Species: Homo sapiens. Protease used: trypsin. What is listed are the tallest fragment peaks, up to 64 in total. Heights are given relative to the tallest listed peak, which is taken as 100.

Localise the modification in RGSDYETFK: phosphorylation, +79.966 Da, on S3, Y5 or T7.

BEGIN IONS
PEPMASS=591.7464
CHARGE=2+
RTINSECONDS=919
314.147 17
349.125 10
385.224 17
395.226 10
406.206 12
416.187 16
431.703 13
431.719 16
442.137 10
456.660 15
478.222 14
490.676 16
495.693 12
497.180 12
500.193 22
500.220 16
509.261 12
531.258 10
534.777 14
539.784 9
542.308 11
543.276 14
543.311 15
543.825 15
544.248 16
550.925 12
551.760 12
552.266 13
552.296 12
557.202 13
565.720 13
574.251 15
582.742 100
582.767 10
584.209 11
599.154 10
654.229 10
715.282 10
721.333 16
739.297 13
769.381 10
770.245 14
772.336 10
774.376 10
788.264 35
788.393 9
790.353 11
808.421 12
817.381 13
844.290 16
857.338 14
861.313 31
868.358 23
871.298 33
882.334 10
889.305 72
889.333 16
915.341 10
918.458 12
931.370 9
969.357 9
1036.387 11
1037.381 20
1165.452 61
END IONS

The position is Y5, as in RGSDY[Phospho]ETFK. Y5 accounts for b_4 at 416.187 and y_6 at 882.334, which S3 cannot do. There is a fit between y_3 at 395.226 and b_6 at 788.264 and Y5, and none between y_3 at 395.226 and b_6 at 788.264 and T7.

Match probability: 0.99
Annotation: 395.226 y_3; 416.187 b_4; 582.742 precursor-H2O²⁺; 770.245 b_6-H2O; 788.264 b_6; 861.313 a_7; 871.298 b_7-H2O; 882.334 y_6; 889.305 b_7; 969.357 y_7; 1036.387 b_8